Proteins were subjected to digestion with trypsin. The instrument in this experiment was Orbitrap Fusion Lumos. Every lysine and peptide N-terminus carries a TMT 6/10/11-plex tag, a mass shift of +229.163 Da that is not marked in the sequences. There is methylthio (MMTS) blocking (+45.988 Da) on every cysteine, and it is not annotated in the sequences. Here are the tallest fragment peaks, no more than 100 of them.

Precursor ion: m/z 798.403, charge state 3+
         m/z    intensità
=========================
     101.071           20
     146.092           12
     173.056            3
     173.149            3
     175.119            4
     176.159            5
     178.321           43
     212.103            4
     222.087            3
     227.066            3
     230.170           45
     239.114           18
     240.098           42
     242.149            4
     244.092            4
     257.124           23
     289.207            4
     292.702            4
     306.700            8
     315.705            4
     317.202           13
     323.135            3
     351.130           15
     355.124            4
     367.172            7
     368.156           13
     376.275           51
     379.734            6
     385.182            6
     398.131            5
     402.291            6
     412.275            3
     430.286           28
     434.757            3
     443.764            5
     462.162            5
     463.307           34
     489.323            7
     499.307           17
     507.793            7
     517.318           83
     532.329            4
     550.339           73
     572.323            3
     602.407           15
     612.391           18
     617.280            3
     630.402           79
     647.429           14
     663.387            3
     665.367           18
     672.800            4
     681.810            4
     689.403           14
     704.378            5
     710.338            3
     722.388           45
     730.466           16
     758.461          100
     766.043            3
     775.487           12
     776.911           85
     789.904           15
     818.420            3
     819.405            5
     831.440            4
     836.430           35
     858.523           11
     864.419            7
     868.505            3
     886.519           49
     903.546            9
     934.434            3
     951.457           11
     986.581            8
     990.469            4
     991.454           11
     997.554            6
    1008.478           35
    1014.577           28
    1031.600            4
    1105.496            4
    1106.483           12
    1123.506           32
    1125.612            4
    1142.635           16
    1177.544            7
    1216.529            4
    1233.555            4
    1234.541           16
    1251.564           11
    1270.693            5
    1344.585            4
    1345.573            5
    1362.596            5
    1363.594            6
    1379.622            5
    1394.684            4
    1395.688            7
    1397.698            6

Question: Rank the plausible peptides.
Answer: SLSLQQQQQDGDNGDSSK (99%)

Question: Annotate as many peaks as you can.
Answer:
- 101.071: immonium Q
- 173.056: int DG
- 230.170: intact tag
- 242.149: int LQ
- 244.092: int QD
- 257.124: int QQ
- 289.207: a1
- 317.202: b1
- 376.275: y1
- 385.182: int QQQ
- 402.291: a2
- 412.275: b2-18
- 430.286: b2
- 463.307: y2
- 489.323: a3
- 499.307: b3-18
- 517.318: b3
- 532.329: y3-18
- 550.339: y3
- 602.407: a4
- 612.391: b4-18
- 617.280: y10-18^2
- 630.402: b4
- 665.367: y4
- 704.378: y5-18
- 722.388: y5
- 730.466: a5
- 758.461: b5
- 818.420: y6-18
- 819.405: y6-17
- 836.430: y6
- 858.523: a6
- 868.505: b6-18
- 886.519: b6
- 934.434: y7-17
- 951.457: y7
- 986.581: a7
- 990.469: y8-18
- 991.454: y8-17
- 997.554: b7-17
- 1008.478: y8
- 1014.577: b7
- 1105.496: y9-18
- 1106.483: y9-17
- 1123.506: y9
- 1125.612: b8-17
- 1142.635: b8
- 1233.555: y10-18
- 1234.541: y10-17
- 1251.564: y10
- 1270.693: b9
- 1362.596: y11-17
- 1363.594: y11-17+i
- 1379.622: y11

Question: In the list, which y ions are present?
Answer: y1, y2, y3, y4, y5, y6, y7, y8, y9, y10 and y11.

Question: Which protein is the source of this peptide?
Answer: Ubiquitin carboxyl-terminal hydrolase 47 (Usp47, Q8BY87), residues 882 to 899.